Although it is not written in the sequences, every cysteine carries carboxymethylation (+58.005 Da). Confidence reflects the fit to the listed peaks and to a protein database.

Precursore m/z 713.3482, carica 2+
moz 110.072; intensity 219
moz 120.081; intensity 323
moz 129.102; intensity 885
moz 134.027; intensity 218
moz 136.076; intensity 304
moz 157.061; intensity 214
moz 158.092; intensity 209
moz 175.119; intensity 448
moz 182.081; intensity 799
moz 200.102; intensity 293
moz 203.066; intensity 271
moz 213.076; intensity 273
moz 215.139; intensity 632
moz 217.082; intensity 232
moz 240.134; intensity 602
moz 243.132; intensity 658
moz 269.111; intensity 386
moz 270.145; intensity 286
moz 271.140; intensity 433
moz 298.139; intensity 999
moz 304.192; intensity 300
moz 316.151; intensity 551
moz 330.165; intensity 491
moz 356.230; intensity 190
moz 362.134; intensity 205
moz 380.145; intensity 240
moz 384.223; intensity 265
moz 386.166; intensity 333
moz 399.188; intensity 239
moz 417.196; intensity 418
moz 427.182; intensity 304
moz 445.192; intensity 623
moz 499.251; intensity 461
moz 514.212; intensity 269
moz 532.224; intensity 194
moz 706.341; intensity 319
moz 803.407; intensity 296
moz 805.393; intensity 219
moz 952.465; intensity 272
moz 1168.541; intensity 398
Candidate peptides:
1. EKSEFVDDVTTR: 0.90
Mods: none | Calculated mass: 1424.6783 Da | Mass error: +2.5 ppm | Explained intensity: 18% | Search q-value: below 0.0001 | Protein's organism: Callithrix jacchus | Precursor neutral mass: 1424.682 Da | Residues whose order the peaks leave open: E1-K2, S3-E4, D7-T11
Interpreted peaks: 240.134: b2-H2O; 175.119: y1; 1168.541: y10; 120.081: Imm-F; 706.341: y6; 952.465: y8; 805.393: y7; 158.092: y1-NH3

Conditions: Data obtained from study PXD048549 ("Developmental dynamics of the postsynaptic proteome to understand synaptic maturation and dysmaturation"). The study covers Callithrix jacchus and Mus musculus. Experimental condition: health: normal; time: adult; extract: postsynaptic density fraction. Peptides were produced with trypsin as the protease. Instrument and fragmentation method: Q Exactive HF-X, HCD.